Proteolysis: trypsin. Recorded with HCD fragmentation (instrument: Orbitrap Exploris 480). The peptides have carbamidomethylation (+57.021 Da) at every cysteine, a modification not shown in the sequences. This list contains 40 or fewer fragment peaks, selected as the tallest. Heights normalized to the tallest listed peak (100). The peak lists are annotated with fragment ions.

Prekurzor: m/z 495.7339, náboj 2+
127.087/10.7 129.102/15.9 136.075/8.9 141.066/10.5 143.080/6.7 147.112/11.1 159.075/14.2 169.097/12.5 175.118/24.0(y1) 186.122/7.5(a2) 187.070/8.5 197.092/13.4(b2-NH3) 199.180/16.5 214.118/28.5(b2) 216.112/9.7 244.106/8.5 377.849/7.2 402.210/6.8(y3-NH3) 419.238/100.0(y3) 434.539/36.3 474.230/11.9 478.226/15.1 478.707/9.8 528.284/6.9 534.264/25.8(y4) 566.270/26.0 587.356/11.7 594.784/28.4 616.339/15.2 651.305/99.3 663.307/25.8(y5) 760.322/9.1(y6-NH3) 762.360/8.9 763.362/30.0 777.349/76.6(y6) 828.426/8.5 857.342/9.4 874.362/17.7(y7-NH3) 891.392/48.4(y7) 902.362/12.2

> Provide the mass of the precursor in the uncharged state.
Applying (m/z − 1.00728) × 2 yields 989.453 Da.

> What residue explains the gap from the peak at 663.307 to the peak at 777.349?
Gap: 114.042 | Match: asparagine (N) | Residue mass: 114.043

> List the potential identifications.
VNNEDPFR [firm]

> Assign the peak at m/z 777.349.
m/z 777.349 is assigned as y6, that is, the last 6 residues (NEDPFR), charge 1+.

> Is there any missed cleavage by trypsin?
Zero missed sites.